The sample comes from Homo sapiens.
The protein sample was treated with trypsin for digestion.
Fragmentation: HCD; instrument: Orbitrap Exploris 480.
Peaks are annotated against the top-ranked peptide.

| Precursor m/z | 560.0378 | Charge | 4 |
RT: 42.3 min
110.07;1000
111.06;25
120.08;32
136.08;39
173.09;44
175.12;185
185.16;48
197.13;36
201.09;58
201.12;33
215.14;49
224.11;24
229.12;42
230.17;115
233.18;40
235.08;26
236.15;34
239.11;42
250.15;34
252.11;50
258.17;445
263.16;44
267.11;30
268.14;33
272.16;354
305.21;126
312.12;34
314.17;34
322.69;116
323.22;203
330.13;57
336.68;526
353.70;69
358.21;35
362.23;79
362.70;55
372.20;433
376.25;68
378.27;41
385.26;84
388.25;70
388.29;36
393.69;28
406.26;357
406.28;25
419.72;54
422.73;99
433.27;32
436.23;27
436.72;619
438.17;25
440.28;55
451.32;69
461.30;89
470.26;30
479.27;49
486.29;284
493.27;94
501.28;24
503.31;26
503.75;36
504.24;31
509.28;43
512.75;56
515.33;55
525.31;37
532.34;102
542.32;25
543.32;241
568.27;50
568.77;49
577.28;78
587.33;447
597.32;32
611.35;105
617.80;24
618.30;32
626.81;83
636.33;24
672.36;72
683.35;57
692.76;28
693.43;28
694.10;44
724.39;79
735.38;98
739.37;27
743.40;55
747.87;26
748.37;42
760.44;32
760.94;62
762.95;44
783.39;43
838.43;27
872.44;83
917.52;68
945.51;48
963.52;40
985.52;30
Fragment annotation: none
Hits: unknown